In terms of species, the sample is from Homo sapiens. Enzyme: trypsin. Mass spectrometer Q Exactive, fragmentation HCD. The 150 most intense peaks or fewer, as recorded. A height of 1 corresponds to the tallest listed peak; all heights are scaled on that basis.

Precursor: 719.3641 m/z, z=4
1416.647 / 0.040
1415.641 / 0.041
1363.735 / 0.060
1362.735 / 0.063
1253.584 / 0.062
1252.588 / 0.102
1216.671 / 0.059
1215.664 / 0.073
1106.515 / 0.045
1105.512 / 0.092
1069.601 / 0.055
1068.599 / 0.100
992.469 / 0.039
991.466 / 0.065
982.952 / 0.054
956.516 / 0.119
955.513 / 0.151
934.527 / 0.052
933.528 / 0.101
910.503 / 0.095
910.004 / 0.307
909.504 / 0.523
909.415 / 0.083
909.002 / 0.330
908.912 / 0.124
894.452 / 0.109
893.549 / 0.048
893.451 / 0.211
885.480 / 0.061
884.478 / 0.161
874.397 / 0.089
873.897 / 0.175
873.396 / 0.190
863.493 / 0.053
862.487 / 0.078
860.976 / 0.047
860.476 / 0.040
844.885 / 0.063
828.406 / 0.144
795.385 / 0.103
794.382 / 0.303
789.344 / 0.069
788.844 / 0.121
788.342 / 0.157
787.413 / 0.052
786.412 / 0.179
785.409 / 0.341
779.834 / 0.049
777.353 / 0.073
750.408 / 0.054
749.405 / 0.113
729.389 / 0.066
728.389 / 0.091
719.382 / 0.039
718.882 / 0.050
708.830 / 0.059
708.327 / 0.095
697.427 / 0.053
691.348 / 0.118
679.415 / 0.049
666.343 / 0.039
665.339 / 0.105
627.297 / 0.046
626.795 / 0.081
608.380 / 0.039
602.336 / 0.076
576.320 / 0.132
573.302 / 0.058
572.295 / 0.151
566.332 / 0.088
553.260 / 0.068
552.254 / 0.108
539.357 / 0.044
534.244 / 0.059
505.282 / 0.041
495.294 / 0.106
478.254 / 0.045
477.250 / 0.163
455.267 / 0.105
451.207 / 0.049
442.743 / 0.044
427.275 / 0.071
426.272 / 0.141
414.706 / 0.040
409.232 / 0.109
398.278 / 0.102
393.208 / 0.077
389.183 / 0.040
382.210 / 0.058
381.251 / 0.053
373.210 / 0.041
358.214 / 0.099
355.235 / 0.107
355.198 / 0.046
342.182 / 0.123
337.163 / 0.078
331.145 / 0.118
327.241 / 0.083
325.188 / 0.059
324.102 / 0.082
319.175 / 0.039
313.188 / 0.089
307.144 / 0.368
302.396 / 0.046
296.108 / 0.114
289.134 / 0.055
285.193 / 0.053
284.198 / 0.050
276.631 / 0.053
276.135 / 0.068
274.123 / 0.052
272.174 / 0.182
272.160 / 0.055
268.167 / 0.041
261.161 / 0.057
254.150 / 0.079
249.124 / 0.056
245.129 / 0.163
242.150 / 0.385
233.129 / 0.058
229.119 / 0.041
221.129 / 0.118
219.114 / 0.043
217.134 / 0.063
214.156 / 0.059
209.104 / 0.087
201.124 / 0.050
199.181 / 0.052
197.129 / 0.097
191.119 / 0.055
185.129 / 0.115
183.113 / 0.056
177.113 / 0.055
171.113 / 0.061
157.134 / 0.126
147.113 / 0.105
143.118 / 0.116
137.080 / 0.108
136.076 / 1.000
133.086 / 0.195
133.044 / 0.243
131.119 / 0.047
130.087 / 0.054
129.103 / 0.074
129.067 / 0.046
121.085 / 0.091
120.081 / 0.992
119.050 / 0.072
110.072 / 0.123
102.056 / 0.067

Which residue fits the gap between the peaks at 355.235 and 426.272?
Difference 71.037, in line with alanine (A) (residue mass 71.037).

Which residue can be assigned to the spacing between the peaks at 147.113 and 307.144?
Delta = 160.031; match: cysteine (C) with carbamidomethylation (residue mass 160.031).

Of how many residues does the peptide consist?
It contains 26 residues.

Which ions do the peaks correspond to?
110.072 -> immonium H; 120.081 -> immonium F; 121.085 -> immonium F M+1; 129.067 -> b2+; 129.103 -> y1-H2O+; 130.087 -> y1-NH3+; 133.044 -> immonium C(cam); 136.076 -> immonium Y; 137.080 -> immonium Y M+1; 147.113 -> y1+; 214.156 -> a3+; 242.150 -> b3+; 254.150 -> internal ALS-H2O; 272.160 -> internal ALS; 276.135 -> internal FAG; 284.198 -> internal GLL; 289.134 -> y2-H2O+; 307.144 -> y2+; 327.241 -> a4+; 331.145 -> internal GLC(cam); 355.235 -> b4+; 373.210 -> internal SALT; 398.278 -> a5+; 414.706 -> y7++; 426.272 -> b5+; 427.275 -> b5+ M+1; 477.250 -> y4+; 478.254 -> y4+ M+1; 539.357 -> b6+; 576.320 -> y5+; 608.380 -> b7-H2O+; 626.795 -> y10++; 627.297 -> y10++ M+1; 679.415 -> b8-H2O+; 691.348 -> y6+; 697.427 -> b8+; 708.327 -> y11++; 708.830 -> y11++ M+1; 779.834 -> y12-NH3++; 788.342 -> y12++; 788.844 -> y12++ M+1; 789.344 -> y12++ M+2; 828.406 -> y7+; 844.885 -> y13++; 873.396 -> y14++; 873.897 -> y14++ M+1; 874.397 -> y14++ M+2; 893.549 -> b10-H2O+; 908.912 -> y15++; 909.415 -> y15++ M+1; 991.466 -> y8+; 992.469 -> y8+ M+1; 1105.512 -> y9+; 1106.515 -> y9+ M+1; 1252.588 -> y10+; 1253.584 -> y10+ M+1; 1415.641 -> y11+; 1416.647 -> y11+ M+1

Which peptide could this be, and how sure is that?
AGLLALSALTFAGLC(cam)YFNYHDVGIC(cam)K
Confidence in the match: 99%
Probable second peptide in the scan: AHQNTLEVYPPFLFFLAVGGVYHPR (4+, m/z 718.88): 209.104 -> b2+; 272.174 -> y2+; 337.163 -> b3+; 409.232 -> y3+; 451.207 -> b4+; 552.254 -> b5+; 572.295 -> y4+; 665.339 -> b6+; 728.389 -> y6+; 785.409 -> y7+; 794.382 -> b7+; 884.478 -> y8+; 893.451 -> b8+; 955.513 -> y9+; 1068.599 -> y10+; 1215.664 -> y11+; 1362.735 -> y12+